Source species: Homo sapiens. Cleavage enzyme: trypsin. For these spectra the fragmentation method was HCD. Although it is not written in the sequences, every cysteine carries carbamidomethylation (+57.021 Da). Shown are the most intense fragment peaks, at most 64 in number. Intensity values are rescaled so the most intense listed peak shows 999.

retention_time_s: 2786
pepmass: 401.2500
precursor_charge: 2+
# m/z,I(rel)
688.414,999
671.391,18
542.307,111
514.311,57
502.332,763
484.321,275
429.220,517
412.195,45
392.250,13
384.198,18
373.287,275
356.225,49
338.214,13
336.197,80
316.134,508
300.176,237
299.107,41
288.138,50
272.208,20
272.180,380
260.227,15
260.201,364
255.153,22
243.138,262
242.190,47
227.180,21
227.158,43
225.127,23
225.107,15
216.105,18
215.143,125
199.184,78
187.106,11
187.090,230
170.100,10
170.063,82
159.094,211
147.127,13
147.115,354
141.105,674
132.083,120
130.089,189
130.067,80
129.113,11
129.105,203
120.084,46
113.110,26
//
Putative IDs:
* LWELIK | 50%
* IWELIK | 50%
The sequence fits with Ile and with Leu.
Labelled peaks, taking the likeliest candidate: 147.115 -> y1, 260.201 -> y2, 373.287 -> y3, 502.332 -> y4, 688.414 -> y5, 300.176 -> b2, 429.220 -> b3, 542.307 -> b4, 129.105 -> y1-H2O, 130.089 -> y1-NH3, 242.190 -> y2-H2O, 484.321 -> y4-H2O, 671.391 -> y5-NH3, 336.197 -> y5-NH3++, 272.180 -> a2, 514.311 -> a4, 392.250 -> parent-H2O++, 199.184 -> internal LI-CO, 215.143 -> internal EL-CO, 225.127 -> internal EL-H2O, 227.180 -> internal LI, 243.138 -> internal EL, 288.138 -> internal WE-CO, 316.134 -> internal WE, 338.214 -> internal ELI-H2O, 356.225 -> internal ELI, 159.094 -> imm(W)